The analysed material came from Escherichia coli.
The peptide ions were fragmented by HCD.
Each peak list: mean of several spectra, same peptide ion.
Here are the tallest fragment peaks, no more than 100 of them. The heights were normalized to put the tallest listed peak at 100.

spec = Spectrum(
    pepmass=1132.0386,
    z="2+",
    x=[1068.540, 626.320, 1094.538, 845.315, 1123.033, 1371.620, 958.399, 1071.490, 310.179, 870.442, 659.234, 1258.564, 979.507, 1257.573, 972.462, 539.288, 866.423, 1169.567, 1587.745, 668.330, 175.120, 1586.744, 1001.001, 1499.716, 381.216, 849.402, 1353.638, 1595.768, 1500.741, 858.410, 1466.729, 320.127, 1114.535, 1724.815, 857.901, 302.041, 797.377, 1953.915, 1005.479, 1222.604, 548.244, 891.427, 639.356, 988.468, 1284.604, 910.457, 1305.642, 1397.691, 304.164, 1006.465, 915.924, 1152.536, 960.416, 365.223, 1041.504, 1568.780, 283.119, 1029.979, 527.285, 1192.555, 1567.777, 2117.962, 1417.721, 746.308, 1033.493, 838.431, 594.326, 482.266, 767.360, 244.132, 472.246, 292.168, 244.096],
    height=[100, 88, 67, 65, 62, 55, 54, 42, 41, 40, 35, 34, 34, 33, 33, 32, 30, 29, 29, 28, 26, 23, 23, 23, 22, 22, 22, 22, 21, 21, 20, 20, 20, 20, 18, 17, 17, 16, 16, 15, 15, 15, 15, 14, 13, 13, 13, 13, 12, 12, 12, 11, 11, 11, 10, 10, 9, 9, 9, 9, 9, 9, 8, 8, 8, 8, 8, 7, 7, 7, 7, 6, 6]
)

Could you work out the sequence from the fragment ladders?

The uncharged mass of the precursor at m/z 1132.0386 (2+) is 2262.063 Da.

We read the y series from the C-terminus, starting from water plus a proton (19.018):
y2 310.179: +291.161 = a gap that could be K + Y
y3 381.216: +71.037 = A
y4 482.266: +101.050 = T
y5 539.288: +57.022 = G
y6 668.330: +129.042 = E
y7 797.377: +129.047 = E
y8 910.457: +113.080 = L/I
y9 1041.504: +131.047 = M
y10 1169.567: +128.063 = Q
y11 1284.604: +115.037 = D
y12 1397.691: +113.087 = L/I
y14 1567.777: +170.086 = a gap that could be A + V, or G + L/I
Between the last y ion and the whole peptide (MH+): 695.29 = an unread stretch

b series | from N-terminus | start H+ (1.007):
b? 767.360: +766.353 = an unread stretch
b? 866.423: +99.063 = V
b? 979.507: +113.084 = L/I
b? 1094.538: +115.031 = D
b? 1222.604: +128.066 = Q
b? 1353.638: +131.034 = M
b? 1466.729: +113.091 = L/I
b? 1595.768: +129.039 = E
b? 1724.815: +129.047 = E
b? 1953.915: +229.100 = a gap that could be Q + T
What remains between the final b ion and the whole peptide (MH+, less water)? 291.14 = a gap that could be K + Y

Across the two ladders, b 767.360 to the complement of y 1567.777: 71.06 = A

From these steps alone: (695.29 Da)AVLDQMLEEGTA(291.161 Da). Mass does not tell L from I, so L stands for either.

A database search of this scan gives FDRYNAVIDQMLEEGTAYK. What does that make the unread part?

- FDRYN: calculated 695.303, observed 695.29
- YK: calculated 291.158, observed 291.161
Peptide mass: 2262.063 Da (calculated).

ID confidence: 99%
Matched peaks:
292.168  y2-H2O
310.179  y2
381.216  y3
482.266  y4
539.288  y5
668.330  y6
767.360  b6
797.377  y7
838.431  a7
849.402  b7-NH3
866.423  b7
891.427  b15^2
910.457  y8
979.507  b8
1001.001  y17^2
1041.504  y9
1094.538  b9
1123.033  prec-H2O^2
1152.536  y10-NH3
1169.567  y10
1222.604  b10
1284.604  y11
1353.638  b11
1397.691  y12
1466.729  b12
1567.777  y14
1568.780  y14 iso1
1595.768  b13
1724.815  b14
1953.915  b17